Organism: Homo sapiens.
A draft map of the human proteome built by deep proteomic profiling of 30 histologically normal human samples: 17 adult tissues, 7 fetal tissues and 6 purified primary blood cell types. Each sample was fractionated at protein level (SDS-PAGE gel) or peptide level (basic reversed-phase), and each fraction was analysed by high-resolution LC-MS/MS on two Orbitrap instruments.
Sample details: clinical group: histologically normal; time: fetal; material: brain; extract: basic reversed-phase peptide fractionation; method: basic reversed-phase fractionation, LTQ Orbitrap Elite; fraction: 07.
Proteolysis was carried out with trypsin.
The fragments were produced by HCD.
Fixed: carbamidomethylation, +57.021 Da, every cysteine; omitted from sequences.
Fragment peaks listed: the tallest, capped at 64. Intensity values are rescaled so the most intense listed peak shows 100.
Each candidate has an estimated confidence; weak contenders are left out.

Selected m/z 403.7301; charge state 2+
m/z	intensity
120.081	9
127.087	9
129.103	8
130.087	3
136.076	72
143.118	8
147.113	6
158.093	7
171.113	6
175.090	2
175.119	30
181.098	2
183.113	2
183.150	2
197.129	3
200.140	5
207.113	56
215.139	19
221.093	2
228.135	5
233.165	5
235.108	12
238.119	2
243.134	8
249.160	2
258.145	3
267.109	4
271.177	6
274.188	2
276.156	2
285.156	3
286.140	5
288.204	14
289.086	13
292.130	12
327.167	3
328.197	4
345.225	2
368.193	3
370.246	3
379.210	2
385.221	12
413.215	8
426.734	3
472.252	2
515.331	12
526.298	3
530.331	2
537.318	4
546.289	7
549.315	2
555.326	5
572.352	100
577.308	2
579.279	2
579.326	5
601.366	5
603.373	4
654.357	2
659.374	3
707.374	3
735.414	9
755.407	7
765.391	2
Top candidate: AYGIGGLR
Match probability: 99%
PTMs: none; Chemical formula: C36H59N11O10; Calculated mass: 805.4446 Da; Mass error: +1.3 ppm; Share of listed intensity explained: 66%; Backbone bonds with an ion: 6 of 7; Protein: Zinc finger protein neuro-d4 (DPF1, Q92782); Residues: 173-180; Measured neutral mass: 805.446 Da
Marked peaks:
572.352	y6
136.076	imm Y
207.113	a2
175.119	y1
288.204	y2
235.108	b2
385.221	y4-NH3
292.130	b3
515.331	y5
735.414	y7
143.118	int GI-CO
158.093	y1-NH3
271.177	y2-NH3
171.113	int GI
555.326	y6-NH3
228.135	int GIG
328.197	y3-NH3
285.156	int GIGG
345.225	y3
221.093	int YG